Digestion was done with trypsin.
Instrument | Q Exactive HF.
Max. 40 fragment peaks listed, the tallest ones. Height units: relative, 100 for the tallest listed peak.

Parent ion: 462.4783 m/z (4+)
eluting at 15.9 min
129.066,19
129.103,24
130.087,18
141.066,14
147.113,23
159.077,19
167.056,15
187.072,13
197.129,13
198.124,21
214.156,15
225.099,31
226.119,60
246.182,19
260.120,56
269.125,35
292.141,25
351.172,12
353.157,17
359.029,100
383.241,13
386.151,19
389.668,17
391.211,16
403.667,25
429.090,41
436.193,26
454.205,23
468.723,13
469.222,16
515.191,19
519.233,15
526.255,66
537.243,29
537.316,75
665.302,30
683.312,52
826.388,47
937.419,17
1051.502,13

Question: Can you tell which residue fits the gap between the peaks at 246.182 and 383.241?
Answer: The gap comes to 137.059. The residue that fits is histidine (H), residue mass 137.059.

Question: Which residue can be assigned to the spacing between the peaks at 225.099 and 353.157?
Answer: Observed difference: 128.058. Matching residue: glutamine (Q). Residue mass: 128.059.

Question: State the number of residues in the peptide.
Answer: 16 residues.

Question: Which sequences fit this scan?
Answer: {"HSQTTQIPQC[Carbamidomethyl]EPGHVK": 0.99}

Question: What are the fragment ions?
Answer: 129.103 y1-H2O; 130.087 y1-NH3; 147.113 y1; 198.124 internal PQ-CO; 225.099 b2; 226.119 internal PQ; 246.182 y2; 269.125 b5-H2O^2; 292.141 internal PGH; 351.172 y9^3; 353.157 b3; 383.241 y3; 386.151 internal PQC[Carbamidomethyl]; 391.211 internal PGHV; 436.193 b4-H2O; 454.205 b4; 468.723 y8-H2O^2; 515.191 internal PQC[Carbamidomethyl]E; 526.255 y9^2; 537.243 b5-H2O; 537.316 y5; 665.302 b6-H2O; 683.312 b6; 826.388 y7; 937.419 y8-NH3; 1051.502 y9

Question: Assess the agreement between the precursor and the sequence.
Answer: The expected m/z is 462.4771, making the error +2.7 ppm.

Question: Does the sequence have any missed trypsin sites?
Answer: No.